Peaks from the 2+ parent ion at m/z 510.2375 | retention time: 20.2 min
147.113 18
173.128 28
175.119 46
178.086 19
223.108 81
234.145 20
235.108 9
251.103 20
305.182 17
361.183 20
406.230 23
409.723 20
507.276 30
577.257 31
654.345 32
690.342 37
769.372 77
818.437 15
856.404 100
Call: YSDFTTASK
How sure: 99%
Modifications: none
Calculated mass: 1018.4607 Da
Precursor error: -0.3 ppm
Bond coverage: 8 of 8
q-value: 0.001
Order not fixed by the main ion series: none
Peaks accounted for:
m/z 856.404: y8
m/z 223.108: a2
m/z 769.372: y7
m/z 654.345: y6
m/z 507.276: y5
m/z 406.230: y4
m/z 234.145: y2
m/z 251.103: b2
m/z 147.113: y1
m/z 305.182: y3

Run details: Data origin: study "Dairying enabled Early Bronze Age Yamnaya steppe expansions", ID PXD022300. Experimental condition: organism: Homo sapiens; material: dental calculus (ancient). Enzyme used for proteolysis: trypsin. Data were collected on Q Exactive HF.